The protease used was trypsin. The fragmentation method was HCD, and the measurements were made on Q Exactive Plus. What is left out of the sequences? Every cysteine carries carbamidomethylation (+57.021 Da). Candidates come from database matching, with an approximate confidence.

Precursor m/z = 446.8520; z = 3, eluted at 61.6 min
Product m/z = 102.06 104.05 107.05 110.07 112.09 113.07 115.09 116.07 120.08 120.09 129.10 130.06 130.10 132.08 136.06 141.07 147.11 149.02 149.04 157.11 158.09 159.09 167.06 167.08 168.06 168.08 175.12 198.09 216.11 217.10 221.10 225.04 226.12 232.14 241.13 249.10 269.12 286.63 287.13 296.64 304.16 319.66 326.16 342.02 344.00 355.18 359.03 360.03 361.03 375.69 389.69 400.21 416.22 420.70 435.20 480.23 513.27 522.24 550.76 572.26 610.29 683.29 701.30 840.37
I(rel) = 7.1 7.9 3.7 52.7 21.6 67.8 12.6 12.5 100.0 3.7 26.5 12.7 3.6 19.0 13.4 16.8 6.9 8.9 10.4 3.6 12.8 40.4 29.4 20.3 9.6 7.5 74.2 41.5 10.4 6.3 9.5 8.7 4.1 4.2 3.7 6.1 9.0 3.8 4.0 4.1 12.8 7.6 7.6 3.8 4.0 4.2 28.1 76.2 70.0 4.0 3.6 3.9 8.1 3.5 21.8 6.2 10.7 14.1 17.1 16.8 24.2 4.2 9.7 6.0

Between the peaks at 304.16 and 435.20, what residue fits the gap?
A residue mass of 131.04, that of methionine (M), matches the observed gap of 131.04.

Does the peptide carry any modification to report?
Yes. Reportable: phosphorylation on S1.

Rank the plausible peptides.
S[Phospho]AGWREHMER [99%]

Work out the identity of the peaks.
y1+ 175.12, y2+ 304.16, y3+ 435.20, y4+ 572.26, y4++ 286.63, y5+ 701.30, y7++ 522.24, y8++ 550.76, y1-H2O+ 157.11, y1-NH3+ 158.09, y2-NH3+ 287.13, y5-H2O+ 683.29, y6-NH3+ 840.37, y6-NH3++ 420.70, b2-H3PO4+ 141.07, b3-H3PO4+ 198.09, GWR internal 400.21, immonium E 102.06, immonium M 104.05, immonium H 110.07, immonium R-NH3 112.09, immonium W 159.09

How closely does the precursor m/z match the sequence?
+0.4 ppm, based on a calculated m/z of 446.8518.

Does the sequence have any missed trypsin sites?
1, namely after R5.

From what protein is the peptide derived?
GRB10-interacting GYF protein 2 (GIGYF2, Q6Y7W6), residues 242 to 251.